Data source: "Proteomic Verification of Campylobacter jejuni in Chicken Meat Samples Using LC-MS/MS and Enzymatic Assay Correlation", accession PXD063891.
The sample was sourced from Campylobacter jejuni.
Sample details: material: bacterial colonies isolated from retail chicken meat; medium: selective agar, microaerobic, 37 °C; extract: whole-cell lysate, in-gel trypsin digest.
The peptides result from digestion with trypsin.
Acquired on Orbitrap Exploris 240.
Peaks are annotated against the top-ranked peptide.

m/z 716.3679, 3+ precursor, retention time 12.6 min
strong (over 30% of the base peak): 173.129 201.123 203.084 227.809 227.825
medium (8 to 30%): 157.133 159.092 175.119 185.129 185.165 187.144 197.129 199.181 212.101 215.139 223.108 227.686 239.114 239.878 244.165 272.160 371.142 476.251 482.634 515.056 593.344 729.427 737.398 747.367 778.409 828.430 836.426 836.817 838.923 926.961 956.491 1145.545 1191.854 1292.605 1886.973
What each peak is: 173.129 (a2), 175.119 (y1), 201.123 (b2), 244.165 (a3), 272.160 (b3), 593.344 (y5), 836.426 (y7), 838.923 (y15++), 1145.545 (y10), 1292.605 (y11)
Top hit: SLAAQALSIFGDHQDIYAAR
Reliability: 90%
Alternative assignments: none found
PTMs: none; Error: +0.5 ppm; Share of listed intensity explained: 27%; Cleavages seen: 8 of 19; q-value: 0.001; Precursor neutral mass: 2146.082 Da; Order not fixed by the main ion series: S1-L2, A4-Q5, A6-I9, G11-H13, Q14-D15, I16-A19